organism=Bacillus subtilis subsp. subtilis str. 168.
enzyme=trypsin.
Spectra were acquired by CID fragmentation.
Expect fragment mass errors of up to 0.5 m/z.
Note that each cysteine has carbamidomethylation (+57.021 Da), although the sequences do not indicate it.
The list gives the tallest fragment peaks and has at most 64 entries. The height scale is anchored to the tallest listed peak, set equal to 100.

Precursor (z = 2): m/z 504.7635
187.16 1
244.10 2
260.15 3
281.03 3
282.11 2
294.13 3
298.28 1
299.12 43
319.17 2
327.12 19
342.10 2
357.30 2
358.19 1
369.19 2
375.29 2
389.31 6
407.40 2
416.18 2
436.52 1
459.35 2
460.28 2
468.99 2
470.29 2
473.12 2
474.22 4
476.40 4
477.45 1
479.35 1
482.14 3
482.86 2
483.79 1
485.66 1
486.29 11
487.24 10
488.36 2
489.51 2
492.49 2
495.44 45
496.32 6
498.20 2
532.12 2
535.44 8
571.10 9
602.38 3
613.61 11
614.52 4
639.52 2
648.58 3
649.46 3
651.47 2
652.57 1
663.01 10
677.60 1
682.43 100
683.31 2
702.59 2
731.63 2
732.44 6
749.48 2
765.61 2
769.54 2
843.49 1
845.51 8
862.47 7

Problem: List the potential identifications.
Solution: YYFQFLK (very strong, 99%)

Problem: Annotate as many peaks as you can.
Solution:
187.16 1 n/a
244.10 2 n/a
260.15 3 y2
281.03 3 n/a
282.11 2 n/a
294.13 3 n/a
298.28 1 n/a
299.12 43 a2
319.17 2 n/a
327.12 19 b2
342.10 2 n/a
357.30 2 n/a
358.19 1 n/a
369.19 2 n/a
375.29 2 n/a
389.31 6 y3-H2O
407.40 2 y3
416.18 2 n/a
436.52 1 n/a
459.35 2 n/a
460.28 2 n/a
468.99 2 n/a
470.29 2 n/a
473.12 2 n/a
474.22 4 b3
476.40 4 n/a
477.45 1 n/a
479.35 1 n/a
482.14 3 n/a
482.86 2 n/a
483.79 1 n/a
485.66 1 n/a
486.29 11 n/a
487.24 10 n/a
488.36 2 n/a
489.51 2 n/a
492.49 2 n/a
495.44 45 prec-H2O^2
496.32 6 n/a
498.20 2 n/a
532.12 2 n/a
535.44 8 y4
571.10 9 n/a
602.38 3 b4
613.61 11 n/a
614.52 4 n/a
639.52 2 n/a
648.58 3 n/a
649.46 3 n/a
651.47 2 n/a
652.57 1 n/a
663.01 10 n/a
677.60 1 n/a
682.43 100 y5
683.31 2 y5 13C
702.59 2 n/a
731.63 2 n/a
732.44 6 b5-NH3
749.48 2 n/a
765.61 2 n/a
769.54 2 n/a
843.49 1 n/a
845.51 8 y6
862.47 7 b6

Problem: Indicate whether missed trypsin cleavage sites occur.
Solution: Missed cleavages: none.

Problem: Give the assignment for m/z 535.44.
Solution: The annotation at m/z 535.44 is y4, which stands for the last 4 residues (QFLK), charge 1+.

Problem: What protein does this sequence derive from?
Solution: Beta-N-acetylglucosaminidase (lytD, P39848), residues 702 to 708.

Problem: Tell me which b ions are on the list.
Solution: b2, b3, b4 and b6.